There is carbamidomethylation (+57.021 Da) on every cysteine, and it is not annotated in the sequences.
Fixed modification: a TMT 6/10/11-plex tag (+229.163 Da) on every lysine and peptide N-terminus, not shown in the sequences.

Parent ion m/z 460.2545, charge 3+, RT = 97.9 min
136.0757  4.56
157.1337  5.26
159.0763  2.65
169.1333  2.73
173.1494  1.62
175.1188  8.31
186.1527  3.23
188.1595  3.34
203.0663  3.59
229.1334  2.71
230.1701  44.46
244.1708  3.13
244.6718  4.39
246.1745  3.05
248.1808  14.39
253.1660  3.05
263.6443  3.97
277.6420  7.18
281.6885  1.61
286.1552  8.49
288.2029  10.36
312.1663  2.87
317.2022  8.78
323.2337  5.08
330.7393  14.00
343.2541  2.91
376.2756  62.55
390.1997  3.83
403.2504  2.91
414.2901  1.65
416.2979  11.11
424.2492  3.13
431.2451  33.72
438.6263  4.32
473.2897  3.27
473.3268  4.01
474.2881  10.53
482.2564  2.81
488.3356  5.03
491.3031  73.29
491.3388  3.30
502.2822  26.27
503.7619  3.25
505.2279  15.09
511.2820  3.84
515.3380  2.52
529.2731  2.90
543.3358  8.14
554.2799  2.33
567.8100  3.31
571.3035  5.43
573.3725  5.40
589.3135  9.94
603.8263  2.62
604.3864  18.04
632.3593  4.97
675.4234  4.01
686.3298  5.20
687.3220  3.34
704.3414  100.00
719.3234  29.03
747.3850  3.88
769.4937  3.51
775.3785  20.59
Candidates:
- SNASDALDK | highly likely
Mass error: -6.4 ppm
Backbone bonds with an ion: 8 of 8
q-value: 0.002
Precursor neutral mass: 1377.742 Da
Stretches of unproven order: none
Peak annotations:
  159.0763 internal-AS
  203.0663 internal-SD
  230.1701 whole tag
  317.2022 b1
  376.2756 y1
  403.2504 a2
  431.2451 b2
  473.2897 y2-H2O
  474.2881 a3
  491.3031 y2
  502.2822 b3
  571.3035 b4-H2O
  589.3135 b4
  604.3864 y3
  675.4234 y4
  686.3298 b5-H2O
  704.3414 b5
  747.3850 a6
  775.3785 b6

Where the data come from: Source species: Homo sapiens. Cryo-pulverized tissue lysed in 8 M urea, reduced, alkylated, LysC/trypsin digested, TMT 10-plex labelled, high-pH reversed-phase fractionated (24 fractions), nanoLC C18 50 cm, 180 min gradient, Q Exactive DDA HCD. Recorded for this sample: material: lung tissue; clinical group: never-smoker lung adenocarcinoma without EGFR or ALK alteration; extract: tryptic peptides, high-pH reversed-phase fraction, global proteome; fraction: 2. Enzyme used for proteolysis: trypsin. Instrument: Q Exactive, HCD.